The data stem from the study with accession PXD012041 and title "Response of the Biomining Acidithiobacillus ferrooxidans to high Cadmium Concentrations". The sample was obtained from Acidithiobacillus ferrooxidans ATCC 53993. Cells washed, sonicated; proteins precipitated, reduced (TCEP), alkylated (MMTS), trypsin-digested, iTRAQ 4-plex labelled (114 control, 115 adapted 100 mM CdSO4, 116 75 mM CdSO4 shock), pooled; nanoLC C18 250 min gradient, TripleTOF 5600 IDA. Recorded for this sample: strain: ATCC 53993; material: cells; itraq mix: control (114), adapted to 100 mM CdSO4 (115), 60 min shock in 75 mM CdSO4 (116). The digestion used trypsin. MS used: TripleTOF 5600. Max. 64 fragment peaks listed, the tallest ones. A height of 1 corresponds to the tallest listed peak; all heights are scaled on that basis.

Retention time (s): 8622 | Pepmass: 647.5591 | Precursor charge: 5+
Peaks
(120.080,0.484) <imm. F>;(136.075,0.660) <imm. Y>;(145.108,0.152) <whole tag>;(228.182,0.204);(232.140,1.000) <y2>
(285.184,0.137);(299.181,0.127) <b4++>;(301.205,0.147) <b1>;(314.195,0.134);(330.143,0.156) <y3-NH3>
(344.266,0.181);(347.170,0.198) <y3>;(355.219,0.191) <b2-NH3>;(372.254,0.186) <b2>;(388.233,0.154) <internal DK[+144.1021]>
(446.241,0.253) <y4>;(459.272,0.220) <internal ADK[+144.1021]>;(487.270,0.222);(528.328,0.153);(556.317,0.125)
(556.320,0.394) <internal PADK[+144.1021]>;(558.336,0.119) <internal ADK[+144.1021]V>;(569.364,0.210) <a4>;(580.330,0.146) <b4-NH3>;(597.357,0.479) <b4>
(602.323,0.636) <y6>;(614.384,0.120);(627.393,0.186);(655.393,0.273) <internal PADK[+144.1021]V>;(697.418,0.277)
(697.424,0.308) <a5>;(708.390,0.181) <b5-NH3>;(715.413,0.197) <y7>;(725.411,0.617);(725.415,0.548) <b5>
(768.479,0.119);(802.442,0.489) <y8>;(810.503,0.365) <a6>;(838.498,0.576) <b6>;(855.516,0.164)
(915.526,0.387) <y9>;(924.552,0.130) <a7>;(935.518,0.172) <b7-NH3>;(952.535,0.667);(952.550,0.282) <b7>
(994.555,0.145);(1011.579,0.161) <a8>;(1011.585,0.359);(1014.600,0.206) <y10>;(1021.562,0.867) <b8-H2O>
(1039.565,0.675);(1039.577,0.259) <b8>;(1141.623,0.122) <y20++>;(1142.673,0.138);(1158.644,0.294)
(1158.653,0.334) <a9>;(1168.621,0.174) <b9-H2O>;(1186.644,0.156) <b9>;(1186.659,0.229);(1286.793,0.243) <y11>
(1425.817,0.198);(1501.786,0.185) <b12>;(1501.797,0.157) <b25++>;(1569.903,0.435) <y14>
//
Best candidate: [+144.1021]-RAPQQLNSFLSDYPADK[+144.1021]VLSLGVVDGR - 99%
Mods: an iTRAQ 4-plex tag on the N-terminus and an iTRAQ 4-plex tag on K17 | Chemical formula: C138[13C]6H233N39[15N]2O43 | Explained intensity: 71% | Bond coverage: 19 of 26 | Protein: 5-methyltetrahydropteroyltriglutamate--homocysteine methyltransferase (metE, B5ELU7) | Residues: 292-318